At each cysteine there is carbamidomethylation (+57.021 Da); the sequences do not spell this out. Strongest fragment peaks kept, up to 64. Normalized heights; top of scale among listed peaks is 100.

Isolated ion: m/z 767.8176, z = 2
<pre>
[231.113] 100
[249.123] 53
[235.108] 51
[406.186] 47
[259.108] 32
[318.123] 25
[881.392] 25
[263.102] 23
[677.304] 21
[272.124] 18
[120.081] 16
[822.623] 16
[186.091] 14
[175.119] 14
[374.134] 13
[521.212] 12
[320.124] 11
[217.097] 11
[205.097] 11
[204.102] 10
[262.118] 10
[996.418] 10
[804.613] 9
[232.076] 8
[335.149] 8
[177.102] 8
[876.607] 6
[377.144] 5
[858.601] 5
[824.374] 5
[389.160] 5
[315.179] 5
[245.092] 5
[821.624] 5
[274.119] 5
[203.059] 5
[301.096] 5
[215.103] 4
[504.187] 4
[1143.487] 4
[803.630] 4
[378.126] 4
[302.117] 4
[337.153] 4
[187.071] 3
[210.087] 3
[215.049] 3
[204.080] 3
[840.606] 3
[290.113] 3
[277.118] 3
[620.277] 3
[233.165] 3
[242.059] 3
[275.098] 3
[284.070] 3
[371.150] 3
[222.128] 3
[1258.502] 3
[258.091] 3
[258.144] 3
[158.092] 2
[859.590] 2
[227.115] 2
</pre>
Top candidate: EFDFDGFGVDACR
Match confidence: very high
Other possibilities: none found
Modifications: only the fixed ones; Elemental formula: C67H91N17O23S; Calculated mass: 1533.6194 Da; Mass error: +0.8 ppm; From protein: non-specific serine/threonine protein kinase (MGAL_10B068449, A0A8B6CMY8); Stretches of unproven order: E1-F2
Assigned peaks:
<pre>
[231.113] 100 n/a
[249.123] 53 a(2)
[235.108] 51 FD-CO internal
[406.186] 47 y(3)
[259.108] 32 b(2)-H2O
[318.123] 25 y(2)-NH3
[881.392] 25 y(8)
[263.102] 23 FD internal
[677.304] 21 y(6)
[272.124] 18 GVD internal
[120.081] 16 imm F
[822.623] 16 n/a
[186.091] 14 n/a
[175.119] 14 y(1)
[374.134] 13 b(3)-H2O
[521.212] 12 y(4)
[320.124] 11 FDG internal
[217.097] 11 n/a
[205.097] 11 GF internal
[204.102] 10 n/a
[262.118] 10 GFG internal
[996.418] 10 y(9)
[804.613] 9 n/a
[232.076] 8 AC internal
[335.149] 8 y(2)
[177.102] 8 GF-CO internal
[876.607] 6 n/a
[377.144] 5 DGFG internal
[858.601] 5 n/a
[824.374] 5 y(7)
[389.160] 5 y(3)-NH3
[315.179] 5 n/a
[245.092] 5 n/a
[821.624] 5 n/a
[274.119] 5 n/a
[203.059] 5 n/a
[301.096] 5 n/a
[215.103] 4 VD internal
[504.187] 4 y(4)-NH3
[1143.487] 4 y(10)
[803.630] 4 n/a
[378.126] 4 DFD internal
[302.117] 4 n/a
[337.153] 4 n/a
[187.071] 3 DA internal
[210.087] 3 n/a
[215.049] 3 n/a
[204.080] 3 AC-CO internal
[840.606] 3 n/a
[290.113] 3 n/a
[277.118] 3 b(2)
[620.277] 3 y(5)
[233.165] 3 n/a
[242.059] 3 n/a
[275.098] 3 n/a
[284.070] 3 n/a
[371.150] 3 n/a
[222.128] 3 n/a
[1258.502] 3 n/a
[258.091] 3 n/a
[258.144] 3 n/a
[158.092] 2 y(1)-NH3
[859.590] 2 n/a
[227.115] 2 n/a
</pre>

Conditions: Species sampled: Mytilus galloprovincialis. The sample: material: digestive gland. The sample was digested using trypsin. Instrument: LTQ Orbitrap Velos.